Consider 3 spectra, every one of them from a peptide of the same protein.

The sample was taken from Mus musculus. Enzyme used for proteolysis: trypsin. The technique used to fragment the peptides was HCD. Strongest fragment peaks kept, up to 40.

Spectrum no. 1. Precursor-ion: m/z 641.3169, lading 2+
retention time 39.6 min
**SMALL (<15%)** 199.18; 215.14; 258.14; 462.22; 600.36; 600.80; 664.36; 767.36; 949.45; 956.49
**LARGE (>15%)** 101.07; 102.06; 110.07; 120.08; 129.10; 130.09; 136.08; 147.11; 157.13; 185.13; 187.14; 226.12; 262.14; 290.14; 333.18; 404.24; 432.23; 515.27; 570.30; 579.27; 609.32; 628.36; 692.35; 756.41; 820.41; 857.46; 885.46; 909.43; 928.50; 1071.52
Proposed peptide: RAGFM(+15.99)LQEADK (confidence 99%)
Interpreted peaks:
  101.07 imm. Q
  102.06 imm. E
  120.08 imm. F
  129.10 y1-H2O
  130.09 y1-NH3
  147.11 y1
  262.14 y2
  290.14 b5(2+)
  333.18 y3
  404.24 a4
  432.23 b4
  462.22 y4
  515.27 b5-CH4SO
  579.27 b5
  609.32 precursor-CH4SO(2+)
  628.36 b6-CH4SO
  664.36 a6
  692.35 b6
  756.41 b7-CH4SO
  820.41 b7
  885.46 b8-CH4SO
  949.45 b8
  956.49 b9-CH4SO
  1071.52 b10-CH4SO

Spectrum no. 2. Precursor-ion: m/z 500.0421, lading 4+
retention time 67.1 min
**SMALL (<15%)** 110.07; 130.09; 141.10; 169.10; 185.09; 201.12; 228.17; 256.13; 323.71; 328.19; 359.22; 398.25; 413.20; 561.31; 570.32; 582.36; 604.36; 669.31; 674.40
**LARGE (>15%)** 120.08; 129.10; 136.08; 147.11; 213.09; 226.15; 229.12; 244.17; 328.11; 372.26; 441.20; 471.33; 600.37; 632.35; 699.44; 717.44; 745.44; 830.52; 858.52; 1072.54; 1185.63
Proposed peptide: IGARIYALPDDLVEVKPK (confidence 99%)
Interpreted peaks:
  129.10 y1-H2O
  130.09 y1-NH3
  136.08 imm. Y
  147.11 y1
  185.09 PD-CO internal
  201.12 DL-CO internal
  213.09 PD internal
  226.15 y2-H2O
  228.17 VK internal
  229.12 DL internal
  244.17 y2
  328.11 PDD internal
  328.19 DLV internal
  372.26 y3
  398.25 b4
  441.20 LPDD internal
  471.33 y4
  561.31 y10-H2O(2+)
  570.32 y10(2+)
  582.36 y5-H2O
  600.37 y5
  669.31 PDDLVE internal
  674.40 b6
  699.44 y6
  717.44 a7
  745.44 b7
  830.52 a8
  858.52 b8
  1185.63 b11

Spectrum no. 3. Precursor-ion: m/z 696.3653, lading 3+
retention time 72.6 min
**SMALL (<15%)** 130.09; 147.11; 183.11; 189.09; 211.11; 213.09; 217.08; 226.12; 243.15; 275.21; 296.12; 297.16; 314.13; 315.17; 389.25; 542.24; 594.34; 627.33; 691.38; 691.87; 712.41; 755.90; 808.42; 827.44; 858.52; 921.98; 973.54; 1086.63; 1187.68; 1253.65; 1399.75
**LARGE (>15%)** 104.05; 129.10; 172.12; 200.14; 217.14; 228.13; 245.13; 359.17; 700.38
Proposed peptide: MINLSEPDTIDERAINKK (confidence 99%)
Interpreted peaks:
  104.05 imm. M
  129.10 y1-H2O
  130.09 y1-NH3
  147.11 y1
  189.09 SE-CO internal
  200.14 IN-CO internal
  213.09 PD internal
  217.08 SE internal
  217.14 a2
  228.13 IN internal
  243.15 NK internal
  245.13 b2
  275.21 y2
  296.12 SEP-H2O internal
  297.16 NLS-H2O internal
  314.13 SEP internal
  315.17 NLS internal
  359.17 b3
  389.25 y3
  542.24 PDTID internal
  594.34 y10(2+)
  691.38 y12-H2O(2+)
  691.87 y12-NH3(2+)
  700.38 y12(2+)
  755.90 y13-H2O(2+)
  808.42 y14(2+)
  858.52 y7
  921.98 y16(2+)
  973.54 y8
  1086.63 y9
  1187.68 y10
  1399.75 y12

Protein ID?
Plastin-1 (Pls1, Q3V0K9).

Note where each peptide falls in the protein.
MINLSEPDTIDERAINKK (168-185), RAGFMLQEADK (335-345), IGARIYALPDDLVEVKPK (595-612).

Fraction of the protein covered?
The coverage comes to 47 of 630 residues, or 7%.